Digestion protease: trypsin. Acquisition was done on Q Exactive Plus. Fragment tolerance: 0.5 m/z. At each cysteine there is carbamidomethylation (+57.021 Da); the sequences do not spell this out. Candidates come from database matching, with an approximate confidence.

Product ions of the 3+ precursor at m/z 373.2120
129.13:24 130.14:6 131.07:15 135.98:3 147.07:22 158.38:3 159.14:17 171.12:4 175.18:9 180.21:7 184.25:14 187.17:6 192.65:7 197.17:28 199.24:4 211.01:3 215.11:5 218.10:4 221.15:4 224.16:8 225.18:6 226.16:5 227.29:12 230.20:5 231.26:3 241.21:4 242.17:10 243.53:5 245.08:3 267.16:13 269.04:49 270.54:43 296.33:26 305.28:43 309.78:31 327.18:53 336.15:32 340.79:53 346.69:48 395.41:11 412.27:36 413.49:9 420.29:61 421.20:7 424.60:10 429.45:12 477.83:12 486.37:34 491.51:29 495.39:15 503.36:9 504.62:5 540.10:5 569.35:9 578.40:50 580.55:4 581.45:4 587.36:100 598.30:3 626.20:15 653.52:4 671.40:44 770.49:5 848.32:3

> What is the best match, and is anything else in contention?
1) KLAVQSADSAK: 99%

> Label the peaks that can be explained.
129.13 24 y1-H2O
130.14 6 ?
131.07 15 ?
135.98 3 ?
147.07 22 y1
158.38 3 ?
159.14 17 ?
171.12 4 ?
175.18 9 ?
180.21 7 ?
184.25 14 ?
187.17 6 ?
192.65 7 ?
197.17 28 ?
199.24 4 ?
211.01 3 ?
215.11 5 ?
218.10 4 y2
221.15 4 ?
224.16 8 b2-H2O
225.18 6 ?
226.16 5 ?
227.29 12 ?
230.20 5 ?
231.26 3 ?
241.21 4 ?
242.17 10 b2
243.53 5 ?
245.08 3 ?
267.16 13 ?
269.04 49 ?
270.54 43 b5²⁺
296.33 26 b3-NH3
305.28 43 y3
309.78 31 ?
327.18 53 ?
336.15 32 ?
340.79 53 b7-H2O²⁺
346.69 48 ?
395.41 11 b4-NH3
412.27 36 b4
413.49 9 ?
420.29 61 y4
421.20 7 y4 13C
424.60 10 ?
429.45 12 ?
477.83 12 ?
486.37 34 b10²⁺
491.51 29 y5
495.39 15 y10²⁺
503.36 9 ?
504.62 5 ?
540.10 5 ?
569.35 9 ?
578.40 50 y6
580.55 4 ?
581.45 4 ?
587.36 100 ?
598.30 3 ?
626.20 15 ?
653.52 4 ?
671.40 44 ?
770.49 5 ?
848.32 3 ?